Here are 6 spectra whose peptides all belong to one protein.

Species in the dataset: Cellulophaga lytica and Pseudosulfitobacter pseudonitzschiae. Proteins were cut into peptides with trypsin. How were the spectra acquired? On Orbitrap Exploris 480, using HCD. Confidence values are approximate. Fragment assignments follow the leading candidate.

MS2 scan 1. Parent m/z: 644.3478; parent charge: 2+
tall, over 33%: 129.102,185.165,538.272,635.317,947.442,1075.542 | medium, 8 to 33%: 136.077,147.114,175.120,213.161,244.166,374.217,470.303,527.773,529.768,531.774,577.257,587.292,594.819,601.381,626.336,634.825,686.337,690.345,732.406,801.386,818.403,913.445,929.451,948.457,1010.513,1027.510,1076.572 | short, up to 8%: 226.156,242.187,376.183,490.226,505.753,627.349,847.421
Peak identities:
147.114 y1
376.183 y3
490.226 y4
577.257 y5
690.345 y6
818.403 y7
947.442 y8
1075.542 y9
538.272 y9^2
594.819 y10^2
213.161 b2
470.303 b4
129.102 y1-H2O
801.386 y7-NH3
529.768 y9-NH3^2
185.165 a2
242.187 int. IK
Top candidate: VIKEQLSNNDK
ID confidence: 99%
Also possible: nothing close

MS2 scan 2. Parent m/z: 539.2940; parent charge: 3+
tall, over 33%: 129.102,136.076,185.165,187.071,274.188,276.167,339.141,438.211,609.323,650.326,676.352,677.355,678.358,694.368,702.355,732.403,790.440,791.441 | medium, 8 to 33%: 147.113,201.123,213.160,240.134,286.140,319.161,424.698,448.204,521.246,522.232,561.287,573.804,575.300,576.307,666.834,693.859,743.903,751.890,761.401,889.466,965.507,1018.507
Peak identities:
147.113 y1
319.161 y3
448.204 y4
561.287 y5
761.401 y7
889.466 y8
1018.507 y9
573.804 y10^2
609.323 y11^2
666.834 y12^2
702.355 y13^2
751.890 y14^2
213.160 b2
129.102 y1-H2O
185.165 a2
286.140 int. VAD
Top candidate: IVADAKEQSIIEGDK
ID confidence: 90%
Also possible: nothing close

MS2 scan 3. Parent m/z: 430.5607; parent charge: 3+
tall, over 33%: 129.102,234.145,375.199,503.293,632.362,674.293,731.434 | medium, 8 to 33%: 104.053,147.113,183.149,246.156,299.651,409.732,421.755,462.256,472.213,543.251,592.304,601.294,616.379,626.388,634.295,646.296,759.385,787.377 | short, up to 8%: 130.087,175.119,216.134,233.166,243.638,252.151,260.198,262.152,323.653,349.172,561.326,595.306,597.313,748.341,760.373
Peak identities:
175.119 y1
246.156 y2
375.199 y3
503.293 y4
252.151 y4^2
616.379 y5
409.732 y7^2
472.213 b4
543.251 b5
674.293 b6
787.377 b7
243.638 y4-NH3^2
646.296 a6
759.385 a7
104.053 imm M
Top candidate: AERDAMLKEAR
ID confidence: 99%
Also possible: nothing close
Probably mixed in: KVAVLDSK [z=2] - y1 147.113, y2 234.145, y3 349.172, y4 462.256, y5 561.326, b6 626.388, y6 632.362, y7 731.434

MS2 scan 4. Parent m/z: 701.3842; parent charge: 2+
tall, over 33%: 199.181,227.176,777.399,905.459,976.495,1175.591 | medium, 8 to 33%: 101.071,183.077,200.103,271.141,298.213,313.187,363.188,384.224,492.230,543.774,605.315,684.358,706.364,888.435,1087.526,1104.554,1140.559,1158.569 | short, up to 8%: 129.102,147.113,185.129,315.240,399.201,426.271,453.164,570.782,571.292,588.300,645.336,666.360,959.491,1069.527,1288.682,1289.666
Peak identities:
147.113 y1
363.188 y3
492.230 y4
605.315 y5
706.364 y6
777.399 y7
905.459 y8
976.495 y9
1104.554 y10
1175.591 y11
588.300 y11^2
1288.682 y12
227.176 b2
298.213 b3
426.271 b4
129.102 y1-H2O
888.435 y8-NH3
1087.526 y10-NH3
543.774 y10-H2O^2
1158.569 y11-NH3
199.181 a2
185.129 int. IA
200.103 int. AQ
271.141 int. AQA
313.187 int. IAQ
384.224 int. IAQA
399.201 int. AQAQ
101.071 imm Q
Top candidate: IIAQAQATIESEK
ID confidence: 99%
Also possible: nothing close

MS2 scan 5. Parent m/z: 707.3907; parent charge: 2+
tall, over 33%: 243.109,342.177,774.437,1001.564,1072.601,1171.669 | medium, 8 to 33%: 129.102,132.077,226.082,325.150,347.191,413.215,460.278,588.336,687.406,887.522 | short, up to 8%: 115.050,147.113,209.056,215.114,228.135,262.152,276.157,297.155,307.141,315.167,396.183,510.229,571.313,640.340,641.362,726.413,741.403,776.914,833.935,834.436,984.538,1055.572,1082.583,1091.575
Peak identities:
147.113 y1
276.157 y2
347.191 y3
460.278 y4
588.336 y5
687.406 y6
774.437 y7
887.522 y8
1001.564 y9
1072.601 y10
1171.669 y11
243.109 b2
342.177 b3
413.215 b4
640.340 b6
129.102 y1-H2O
571.313 y5-NH3
984.538 y9-NH3
1055.572 y10-NH3
641.362 y12-H2O^2
226.082 b2-NH3
325.150 b3-NH3
510.229 b5-NH3
215.114 a2
228.135 int. QV
297.155 int. NLS-H2O
315.167 int. NLS
Top candidate: NQVANLSVQIAEK
ID confidence: 99%
Also possible: nothing close

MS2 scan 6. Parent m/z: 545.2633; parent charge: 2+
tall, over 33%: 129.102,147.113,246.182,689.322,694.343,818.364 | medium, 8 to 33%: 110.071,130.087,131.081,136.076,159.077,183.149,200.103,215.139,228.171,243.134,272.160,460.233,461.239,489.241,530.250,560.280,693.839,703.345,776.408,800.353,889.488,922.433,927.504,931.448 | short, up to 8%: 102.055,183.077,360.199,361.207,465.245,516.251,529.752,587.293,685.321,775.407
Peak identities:
360.199 y3
489.241 y4
560.280 y5
689.322 y6
818.364 y7
931.448 y8
159.077 b2
272.160 b3
530.250 b5
800.353 y7-H2O
131.081 a2
102.055 imm E
Top candidate: SALEEAENAR
ID confidence: 99%
Also possible: nothing close

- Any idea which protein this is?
  ATP synthase subunit b (atpF, F0RHV3, Cellulophaga lytica).

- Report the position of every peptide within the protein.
  SALEEAENAR (48-57), AERDAMLKEAR (76-86), IVADAKEQSIIEGDK (92-106), IIAQAQATIESEK (107-119), NQVANLSVQIAEK (128-140), VIKEQLSNNDK (141-151).

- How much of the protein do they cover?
  The peptides include 73 of the 166 residues of the protein (44%).